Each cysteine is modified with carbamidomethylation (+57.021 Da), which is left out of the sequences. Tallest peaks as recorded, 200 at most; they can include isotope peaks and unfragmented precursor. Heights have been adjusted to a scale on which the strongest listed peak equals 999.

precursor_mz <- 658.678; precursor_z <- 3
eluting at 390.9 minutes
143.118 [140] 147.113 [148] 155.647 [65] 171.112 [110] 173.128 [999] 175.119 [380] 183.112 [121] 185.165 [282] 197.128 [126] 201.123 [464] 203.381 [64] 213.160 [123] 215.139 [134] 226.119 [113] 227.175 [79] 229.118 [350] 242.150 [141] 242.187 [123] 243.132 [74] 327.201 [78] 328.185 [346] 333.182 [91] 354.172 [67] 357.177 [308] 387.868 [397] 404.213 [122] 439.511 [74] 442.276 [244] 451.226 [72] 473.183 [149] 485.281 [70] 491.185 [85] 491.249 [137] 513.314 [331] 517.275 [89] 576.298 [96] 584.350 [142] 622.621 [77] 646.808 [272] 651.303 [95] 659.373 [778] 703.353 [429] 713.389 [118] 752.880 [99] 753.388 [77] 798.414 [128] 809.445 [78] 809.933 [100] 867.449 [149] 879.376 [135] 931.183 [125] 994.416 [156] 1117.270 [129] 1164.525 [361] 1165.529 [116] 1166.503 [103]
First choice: AGLDLVLKGIDCDISAGEK 0.99
Modifications: only the fixed ones
Elemental formula: C84H144N22O30S
Explained intensity: 29%
Bonds covered: 12 of 18
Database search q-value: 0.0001
Peaks accounted for:
- y_1, 147.113
- b_3, 242.150
- int. DLV, 328.185
- y_3, 333.182
- b_4, 357.177
- y_4, 404.213
- y_5, 491.249
- y_12++, 646.808
- y_13++, 703.353
- y_14++, 752.880
- y_14++ M+1, 753.388
- y_15++, 809.445
- y_8, 879.376
- y_9, 994.416
- y_11, 1164.525
- y_11 M+1, 1165.529

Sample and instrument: Sample organism: Trichoplax sp. H2. Conditions of this sample: material: whole animals. Proteolytic enzyme: trypsin. Fragmentation by HCD; spectra measured on Q Exactive.